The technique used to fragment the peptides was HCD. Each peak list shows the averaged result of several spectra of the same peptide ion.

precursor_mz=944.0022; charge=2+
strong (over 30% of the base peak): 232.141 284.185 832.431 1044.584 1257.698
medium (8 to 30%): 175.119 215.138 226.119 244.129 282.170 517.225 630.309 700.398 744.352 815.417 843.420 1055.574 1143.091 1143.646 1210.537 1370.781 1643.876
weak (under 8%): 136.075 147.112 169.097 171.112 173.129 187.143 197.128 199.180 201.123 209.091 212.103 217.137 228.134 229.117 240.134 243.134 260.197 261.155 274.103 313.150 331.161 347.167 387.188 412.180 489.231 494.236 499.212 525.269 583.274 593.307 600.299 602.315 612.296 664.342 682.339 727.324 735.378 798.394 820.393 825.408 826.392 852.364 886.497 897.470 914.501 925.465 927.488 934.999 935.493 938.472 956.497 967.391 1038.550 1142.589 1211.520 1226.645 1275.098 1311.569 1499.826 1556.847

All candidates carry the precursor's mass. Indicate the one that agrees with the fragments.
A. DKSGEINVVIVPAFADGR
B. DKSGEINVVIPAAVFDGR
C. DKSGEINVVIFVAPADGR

Selected: B, DKSGEINVVIPAAVFDGR.

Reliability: firm, 99%
Explained peaks:
169.097	internal-PA
171.112	internal-AV
175.119	y1+
215.138	internal-EI-CO
226.119	b2-H2O+
228.134	internal-IN
232.141	y2+
240.134	internal-PAA
243.134	internal-EI
244.129	b2+
274.103	internal-SGE
313.150	b3-H2O+
331.161	b3+
347.167	y3+
387.188	internal-SGEI
489.231	a5+
494.236	y4+
499.212	b5-H2O+
517.225	b5+
593.307	y5+
602.315	a6+
612.296	b6-H2O+
630.309	b6+
664.342	y6+
727.324	b7-NH3+
735.378	y7+
744.352	b7+
815.417	a8+
825.408	b8-H2O+
826.392	b8-NH3+
832.431	y8+
843.420	b8+
886.497	y17++
925.465	b9-NH3+
934.999	p-H2O++
935.493	p-NH3++
1038.550	b10-NH3+
1044.584	y10+
1055.574	b10+
1143.646	y11+
1257.698	y12+
1370.781	y13+
1499.826	y14+
1556.847	y15+
1643.876	y16+